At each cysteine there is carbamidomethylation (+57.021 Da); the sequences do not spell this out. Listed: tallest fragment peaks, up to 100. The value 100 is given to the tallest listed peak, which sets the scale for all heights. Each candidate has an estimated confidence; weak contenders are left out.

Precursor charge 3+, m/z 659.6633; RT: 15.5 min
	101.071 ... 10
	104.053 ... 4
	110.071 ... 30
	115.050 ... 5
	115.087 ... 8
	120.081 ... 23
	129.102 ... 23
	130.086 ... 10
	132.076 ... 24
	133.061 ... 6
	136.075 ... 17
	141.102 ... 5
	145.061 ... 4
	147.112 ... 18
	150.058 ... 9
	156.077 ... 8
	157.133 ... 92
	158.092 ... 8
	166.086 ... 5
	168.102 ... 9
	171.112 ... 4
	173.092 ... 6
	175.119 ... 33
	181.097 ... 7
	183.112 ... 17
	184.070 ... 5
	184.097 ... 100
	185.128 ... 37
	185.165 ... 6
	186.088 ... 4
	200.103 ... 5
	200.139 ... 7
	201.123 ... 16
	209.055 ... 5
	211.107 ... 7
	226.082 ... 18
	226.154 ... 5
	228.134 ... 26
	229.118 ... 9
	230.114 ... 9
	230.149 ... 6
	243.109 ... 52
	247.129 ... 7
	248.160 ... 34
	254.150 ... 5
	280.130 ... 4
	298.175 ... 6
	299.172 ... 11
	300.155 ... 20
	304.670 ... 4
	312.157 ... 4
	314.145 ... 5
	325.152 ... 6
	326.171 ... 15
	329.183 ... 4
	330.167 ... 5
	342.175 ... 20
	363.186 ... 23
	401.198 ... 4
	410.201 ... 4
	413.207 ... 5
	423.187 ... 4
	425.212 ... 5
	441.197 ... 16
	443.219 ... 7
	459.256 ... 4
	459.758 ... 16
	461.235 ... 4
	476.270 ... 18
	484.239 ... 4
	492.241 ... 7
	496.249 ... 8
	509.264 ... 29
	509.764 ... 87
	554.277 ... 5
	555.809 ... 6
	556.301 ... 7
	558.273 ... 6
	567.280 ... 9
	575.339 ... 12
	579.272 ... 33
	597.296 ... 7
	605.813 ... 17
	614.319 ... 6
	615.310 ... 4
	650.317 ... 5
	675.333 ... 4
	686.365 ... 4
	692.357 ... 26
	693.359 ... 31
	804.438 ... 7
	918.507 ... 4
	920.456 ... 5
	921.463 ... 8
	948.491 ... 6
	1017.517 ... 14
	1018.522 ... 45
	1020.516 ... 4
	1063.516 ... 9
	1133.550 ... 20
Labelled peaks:
y1 147.112
y2 248.160
y3 363.186
y4 476.270
y5 575.339
y7 804.438
y9 948.491
y10 1063.516
b2 243.109
b3 342.175
b4 443.219
b6 615.310
y1-H2O 129.102
y1-NH3 130.086
y2-H2O 230.149
y3-H2O 2+ 173.092
y6-NH3 686.365
b2-NH3 226.082
b3-NH3 325.152
b4-H2O 425.212
b5-H2O 496.249
b6-H2O 597.296
b7-H2O 2+ 413.207
int. IDT-H2O 312.157
int. QVT 329.183
int. IDT 330.167
imm. Q 101.071
Putative peptide: NQVTATK[+100.0160]ADGSTQVIDTK
Confidence in the match: almost certain, 99%
Mods: succinylation on K7 | Elemental formula: C81H137N23O34 | Calculated mass: 1975.9698 Da | Error: -0.9 ppm | Share of listed intensity explained: 23% | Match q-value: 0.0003 | Protein: Dihydrolipoyl dehydrogenase, mitochondrial (Dld, O08749) | Organism: Mus musculus | Observed mass: 1975.968 Da | Order not fixed by the main ion series: N1-Q2, A5-T6, K7-A8, G10-S11, T12-Q13

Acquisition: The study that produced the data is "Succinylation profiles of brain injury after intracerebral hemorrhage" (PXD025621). Sample source (organism): Mus musculus. Sample conditions: strain: C57BL/6; material: brain tissue; treatment: sham (saline injection); time: 3 days after surgery; extract: succinyllysine-enriched peptides. Digestion: trypsin. Precursors were fragmented using HCD; instrument: Q Exactive HF.